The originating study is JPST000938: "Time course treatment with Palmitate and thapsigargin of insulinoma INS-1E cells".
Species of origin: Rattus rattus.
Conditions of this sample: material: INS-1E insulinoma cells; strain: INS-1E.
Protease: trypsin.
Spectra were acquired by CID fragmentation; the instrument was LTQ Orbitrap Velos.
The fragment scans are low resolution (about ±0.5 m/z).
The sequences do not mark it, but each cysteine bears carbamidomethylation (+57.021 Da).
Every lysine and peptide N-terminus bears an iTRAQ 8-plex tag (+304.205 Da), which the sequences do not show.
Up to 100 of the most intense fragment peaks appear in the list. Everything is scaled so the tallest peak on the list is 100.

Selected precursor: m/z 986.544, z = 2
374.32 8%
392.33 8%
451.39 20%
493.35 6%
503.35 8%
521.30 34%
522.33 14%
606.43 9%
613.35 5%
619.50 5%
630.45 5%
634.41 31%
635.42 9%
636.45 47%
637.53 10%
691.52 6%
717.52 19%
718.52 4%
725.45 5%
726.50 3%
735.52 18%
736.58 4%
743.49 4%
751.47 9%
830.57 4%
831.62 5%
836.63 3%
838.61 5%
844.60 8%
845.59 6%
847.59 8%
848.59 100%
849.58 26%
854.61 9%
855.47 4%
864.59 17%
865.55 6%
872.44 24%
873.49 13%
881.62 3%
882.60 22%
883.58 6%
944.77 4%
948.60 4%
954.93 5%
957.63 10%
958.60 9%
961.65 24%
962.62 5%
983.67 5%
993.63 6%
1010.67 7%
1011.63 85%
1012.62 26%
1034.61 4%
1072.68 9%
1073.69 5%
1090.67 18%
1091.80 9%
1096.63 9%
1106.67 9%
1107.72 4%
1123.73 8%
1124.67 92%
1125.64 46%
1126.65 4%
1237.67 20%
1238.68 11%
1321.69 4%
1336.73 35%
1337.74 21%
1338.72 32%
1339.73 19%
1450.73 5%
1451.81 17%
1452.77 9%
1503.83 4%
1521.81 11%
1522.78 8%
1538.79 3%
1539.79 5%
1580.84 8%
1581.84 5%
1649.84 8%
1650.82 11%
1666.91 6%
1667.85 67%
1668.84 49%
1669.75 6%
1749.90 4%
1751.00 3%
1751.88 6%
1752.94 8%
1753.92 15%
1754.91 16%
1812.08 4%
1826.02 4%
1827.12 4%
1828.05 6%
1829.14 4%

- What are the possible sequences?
  SEITFELPDNAK (very high)

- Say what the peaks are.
  848.59 y5 | 1124.67 b7 | 1011.63 b6 | 636.45 y3 | 1125.64 b7 iso1 | 1336.73 b9 | 521.30 b2 | 1338.72 y9 | 634.41 b3 | 849.58 y5 iso1 | 1012.62 b6 iso1 | 961.65 y6 | 882.60 b5 | 1337.74 b9 iso1 | 451.39 y1 | 1237.67 y8 | 1339.73 y9 iso1 | 717.52 b4-H2O or y10-H2O²⁺ | 735.52 b4 | 1090.67 y7 | 864.59 b5-H2O | 1451.81 y10 | 1521.81 b11 | 1238.68 y8 iso1 | 637.53 y3 iso1 | 854.61 a5 | 1106.67 b7-H2O | 751.47 y4 | 1452.77 y10 iso1 | 606.43 a3 | 1091.80 y7 iso1 | 1096.63 a7 | 635.42 b3 iso1 | 1072.68 y7-H2O | 1522.78 b11 iso1 | 1580.84 y11 | 392.33 b1 | 503.35 b2-H2O | 993.63 b6-H2O | 883.58 b5 iso1 | 493.35 a2 | 962.62 y6 iso1 | 1581.84 y11 iso1 | 1450.73 b10 | 983.67 a6 | 830.57 y5-H2O | 1503.83 b11-H2O | 736.58 b4 iso1 | 1107.72 b7-H2O iso1 | 1321.69 y9-NH3